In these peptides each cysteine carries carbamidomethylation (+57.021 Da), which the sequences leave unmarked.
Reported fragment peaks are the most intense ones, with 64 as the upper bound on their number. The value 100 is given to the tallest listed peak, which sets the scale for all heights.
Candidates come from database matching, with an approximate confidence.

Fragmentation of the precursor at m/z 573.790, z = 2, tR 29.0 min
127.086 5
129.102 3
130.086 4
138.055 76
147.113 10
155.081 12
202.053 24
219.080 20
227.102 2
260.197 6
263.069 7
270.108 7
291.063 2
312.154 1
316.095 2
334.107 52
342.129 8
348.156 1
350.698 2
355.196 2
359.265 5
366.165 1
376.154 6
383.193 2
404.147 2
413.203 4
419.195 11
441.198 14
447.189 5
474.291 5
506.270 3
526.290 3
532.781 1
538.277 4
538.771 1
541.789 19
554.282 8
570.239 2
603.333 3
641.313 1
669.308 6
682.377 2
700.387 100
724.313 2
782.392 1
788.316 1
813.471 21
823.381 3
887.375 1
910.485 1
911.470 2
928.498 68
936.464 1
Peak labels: 129.102 [y1-H2O], 130.086 [y1-NH3], 147.113 [y1], 155.081 [b2-CH4SO], 219.080 [b2], 227.102 [int PE], 260.197 [y2], 263.069 [int M[Oxidation]D], 270.108 [b3-CH4SO], 316.095 [b3-H2O], 334.107 [b3], 342.129 [int PED], 350.698 [y6++], 359.265 [y3], 376.154 [int M[Oxidation]DL], 383.193 [b4-CH4SO], 419.195 [a4], 441.198 [int PEDV], 447.189 [b4], 474.291 [y4], 541.789 [prec-CH4SO++], 554.282 [int PEDVI], 603.333 [y5], 682.377 [y6-H2O], 700.387 [y6], 724.313 [b7-CH4SO], 788.316 [b7], 813.471 [y7], 823.381 [b8-CH4SO], 887.375 [b8], 910.485 [y8-H2O], 911.470 [y8-NH3], 928.498 [y8], 936.464 [b9-CH4SO]
Peptide call: AM[Oxidation]DLPEDVIK
Conf.: 99%
Modifications: oxidation on M2 | Chemical formula: C49H83N11O18S | Cleavages seen: 8 of 9

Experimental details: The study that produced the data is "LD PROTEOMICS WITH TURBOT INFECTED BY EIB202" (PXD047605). Sample origin: Scophthalmus maximus. The sample: material: liver lipid droplets; time: 48 hours post-injection; treatment: PBS injection (control). The digest was prepared with trypsin. The fragmentation method was HCD, and the measurements were made on Q Exactive HF.